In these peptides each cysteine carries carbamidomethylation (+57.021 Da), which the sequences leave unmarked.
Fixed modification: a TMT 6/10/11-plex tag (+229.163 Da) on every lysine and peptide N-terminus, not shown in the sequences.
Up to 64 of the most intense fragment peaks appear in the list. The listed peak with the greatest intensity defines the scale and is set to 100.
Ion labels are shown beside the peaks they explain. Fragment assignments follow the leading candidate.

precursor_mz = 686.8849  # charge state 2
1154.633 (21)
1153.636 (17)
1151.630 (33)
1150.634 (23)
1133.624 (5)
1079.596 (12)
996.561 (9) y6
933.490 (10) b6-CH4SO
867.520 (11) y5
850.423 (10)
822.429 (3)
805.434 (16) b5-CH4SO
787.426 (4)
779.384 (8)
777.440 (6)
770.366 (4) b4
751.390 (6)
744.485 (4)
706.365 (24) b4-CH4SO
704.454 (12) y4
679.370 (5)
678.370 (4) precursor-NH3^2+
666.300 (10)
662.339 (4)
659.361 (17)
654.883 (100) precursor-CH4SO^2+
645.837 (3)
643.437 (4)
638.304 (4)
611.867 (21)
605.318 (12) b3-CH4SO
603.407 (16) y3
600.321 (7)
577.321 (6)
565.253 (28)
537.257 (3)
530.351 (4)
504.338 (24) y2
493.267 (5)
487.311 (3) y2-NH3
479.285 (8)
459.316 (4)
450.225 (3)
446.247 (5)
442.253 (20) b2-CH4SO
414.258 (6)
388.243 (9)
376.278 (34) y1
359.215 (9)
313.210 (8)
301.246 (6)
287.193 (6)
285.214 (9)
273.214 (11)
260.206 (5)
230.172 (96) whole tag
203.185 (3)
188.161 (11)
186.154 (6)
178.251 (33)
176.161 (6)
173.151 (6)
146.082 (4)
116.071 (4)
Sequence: M[Oxidation]EYTVQK
How sure: fairly high
Molecular formula: C55[13C]8H103N11[15N]2O18S | Intensity explained: 48%

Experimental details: The specimen is from Desulfitobacterium hafniense DCB-2. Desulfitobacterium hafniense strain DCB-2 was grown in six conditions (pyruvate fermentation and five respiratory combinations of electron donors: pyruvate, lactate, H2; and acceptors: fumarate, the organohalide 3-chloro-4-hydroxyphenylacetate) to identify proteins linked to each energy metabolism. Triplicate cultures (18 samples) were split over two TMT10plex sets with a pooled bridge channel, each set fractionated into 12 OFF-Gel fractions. Sample conditions: strain: DCB-2; material: cells; extract: OFF-Gel peptide fraction; fraction: 07. Digestion protease: trypsin. Instrument = Orbitrap Fusion Lumos; fragmentation = HCD.